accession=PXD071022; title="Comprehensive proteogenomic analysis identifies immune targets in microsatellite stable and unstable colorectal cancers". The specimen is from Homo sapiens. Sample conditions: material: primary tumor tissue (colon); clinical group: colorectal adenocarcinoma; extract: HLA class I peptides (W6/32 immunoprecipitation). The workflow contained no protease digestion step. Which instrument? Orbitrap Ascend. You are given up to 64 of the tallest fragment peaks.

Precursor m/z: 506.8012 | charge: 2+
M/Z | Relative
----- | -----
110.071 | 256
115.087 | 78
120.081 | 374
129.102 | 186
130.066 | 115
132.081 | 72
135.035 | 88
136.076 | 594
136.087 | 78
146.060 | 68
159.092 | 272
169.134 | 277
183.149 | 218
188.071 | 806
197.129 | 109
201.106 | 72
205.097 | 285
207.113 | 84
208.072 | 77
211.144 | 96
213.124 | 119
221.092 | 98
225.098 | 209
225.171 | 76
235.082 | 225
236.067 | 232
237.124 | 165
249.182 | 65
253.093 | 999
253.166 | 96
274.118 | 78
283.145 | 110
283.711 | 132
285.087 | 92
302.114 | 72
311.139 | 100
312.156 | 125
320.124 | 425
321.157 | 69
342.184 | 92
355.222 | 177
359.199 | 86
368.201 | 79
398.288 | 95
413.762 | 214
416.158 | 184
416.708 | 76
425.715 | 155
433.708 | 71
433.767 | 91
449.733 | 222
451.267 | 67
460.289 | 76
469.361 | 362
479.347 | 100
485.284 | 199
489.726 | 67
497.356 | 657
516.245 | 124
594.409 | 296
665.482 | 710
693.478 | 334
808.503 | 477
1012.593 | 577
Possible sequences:
1) RIKVPVDW (confidence 0.99)
Mods: none; Formula: C48H77N13O11; Theoretical neutral mass: 1011.5866 Da; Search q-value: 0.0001; Measured neutral mass: 1011.588 Da; Residues whose order the peaks leave open: R1-K3
Ions assigned: 159.092 immonium W | 205.097 y1 | 249.182 b4²⁺ | 253.166 b2-NH3 | 302.114 y2-H2O | 312.156 int(PVD) | 320.124 y2 | 398.288 b3 | 469.361 a4 | 479.347 b4-H2O | 497.356 b4 | 516.245 y4 | 594.409 b5 | 665.482 a6 | 693.478 b6 | 808.503 b7 | 1012.593 prec